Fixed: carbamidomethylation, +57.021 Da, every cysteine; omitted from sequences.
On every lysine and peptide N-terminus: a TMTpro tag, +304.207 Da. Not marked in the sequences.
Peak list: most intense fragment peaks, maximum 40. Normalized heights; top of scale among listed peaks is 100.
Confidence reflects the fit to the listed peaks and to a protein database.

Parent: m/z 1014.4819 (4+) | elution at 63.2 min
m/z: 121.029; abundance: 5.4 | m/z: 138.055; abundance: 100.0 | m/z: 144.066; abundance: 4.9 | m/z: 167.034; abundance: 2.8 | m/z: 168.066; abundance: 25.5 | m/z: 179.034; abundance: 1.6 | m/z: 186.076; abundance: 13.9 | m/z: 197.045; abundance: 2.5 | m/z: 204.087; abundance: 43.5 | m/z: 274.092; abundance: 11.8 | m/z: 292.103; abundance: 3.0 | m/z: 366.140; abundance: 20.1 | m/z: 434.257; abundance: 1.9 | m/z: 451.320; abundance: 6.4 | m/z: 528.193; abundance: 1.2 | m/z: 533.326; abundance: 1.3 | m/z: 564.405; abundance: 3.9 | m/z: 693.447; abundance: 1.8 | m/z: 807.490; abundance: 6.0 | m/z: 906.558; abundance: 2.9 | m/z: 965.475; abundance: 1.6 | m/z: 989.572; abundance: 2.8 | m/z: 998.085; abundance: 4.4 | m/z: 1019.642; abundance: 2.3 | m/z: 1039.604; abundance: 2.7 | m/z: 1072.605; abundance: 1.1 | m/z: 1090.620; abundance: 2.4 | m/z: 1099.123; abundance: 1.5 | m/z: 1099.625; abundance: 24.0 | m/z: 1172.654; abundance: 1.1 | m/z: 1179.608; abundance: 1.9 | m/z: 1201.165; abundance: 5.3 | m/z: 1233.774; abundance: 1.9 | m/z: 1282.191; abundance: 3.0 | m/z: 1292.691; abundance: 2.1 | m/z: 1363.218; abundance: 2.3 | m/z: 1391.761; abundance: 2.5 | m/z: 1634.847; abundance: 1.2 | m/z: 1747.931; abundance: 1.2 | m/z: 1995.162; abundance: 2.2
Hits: {"EVN(HexNAc4Hex5Fuc1NeuAc1)DTLLVNELK": "90%"}
Modifications: an N-glycan of composition HexNAc4Hex5Fuc1NeuAc1 on N3
Chemical formula: C155[13C]14H282N22[15N]4O85
Monoisotopic mass: 4053.8894 Da
Mass error: +2.2 ppm
Share of listed intensity explained: 90%
Bond coverage: 9 of 11
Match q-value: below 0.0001
From protein: Periostin (POSTN, Q15063)
Organism: Homo sapiens
Precursor neutral mass: 4053.898 Da
Ion assignments:
m/z: 121.029; abundance: 5.4; label: unknown | m/z: 138.055; abundance: 100.0; label: HexNAc fragment | m/z: 144.066; abundance: 4.9; label: HexNAc fragment | m/z: 167.034; abundance: 2.8; label: unknown | m/z: 168.066; abundance: 25.5; label: HexNAc-2H2O | m/z: 179.034; abundance: 1.6; label: unknown | m/z: 186.076; abundance: 13.9; label: HexNAc-H2O | m/z: 197.045; abundance: 2.5; label: unknown | m/z: 204.087; abundance: 43.5; label: HexNAc | m/z: 274.092; abundance: 11.8; label: NeuAc-H2O | m/z: 292.103; abundance: 3.0; label: NeuAc | m/z: 366.140; abundance: 20.1; label: HexHexNAc | m/z: 434.257; abundance: 1.9; label: b1+ | m/z: 451.320; abundance: 6.4; label: y1+ | m/z: 528.193; abundance: 1.2; label: Hex2HexNAc | m/z: 533.326; abundance: 1.3; label: b2+ | m/z: 564.405; abundance: 3.9; label: y2+ | m/z: 693.447; abundance: 1.8; label: y3+ | m/z: 807.490; abundance: 6.0; label: y4+ | m/z: 906.558; abundance: 2.9; label: y5+ | m/z: 965.475; abundance: 1.6; label: unknown | m/z: 989.572; abundance: 2.8; label: unknown | m/z: 998.085; abundance: 4.4; label: Y0++ | m/z: 1019.642; abundance: 2.3; label: y6+ | m/z: 1039.604; abundance: 2.7; label: unknown | m/z: 1072.605; abundance: 1.1; label: unknown | m/z: 1090.620; abundance: 2.4; label: unknown | m/z: 1099.123; abundance: 1.5; label: unknown | m/z: 1099.625; abundance: 24.0; label: Y1++ | m/z: 1172.654; abundance: 1.1; label: Y1+Fuc++ | m/z: 1179.608; abundance: 1.9; label: unknown | m/z: 1201.165; abundance: 5.3; label: Y2++ | m/z: 1233.774; abundance: 1.9; label: y8+ | m/z: 1282.191; abundance: 3.0; label: Y3++ | m/z: 1292.691; abundance: 2.1; label: unknown | m/z: 1363.218; abundance: 2.3; label: Y4++ | m/z: 1391.761; abundance: 2.5; label: unknown | m/z: 1634.847; abundance: 1.2; label: unknown | m/z: 1747.931; abundance: 1.2; label: unknown | m/z: 1995.162; abundance: 2.2; label: Y0+

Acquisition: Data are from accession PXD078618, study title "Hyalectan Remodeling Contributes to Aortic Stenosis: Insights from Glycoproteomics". The sample is from Homo sapiens. Experimental condition: material: aortic valve leaflet; extract: guanidine HCl extract, glycopeptide enriched (HILIC-Z); multiplexed groups: control valve, noncalcified and calcified regions of diseased valve, pooled reference. Protein digestion was performed with trypsin. Run on Orbitrap Ascend, fragmented with HCD.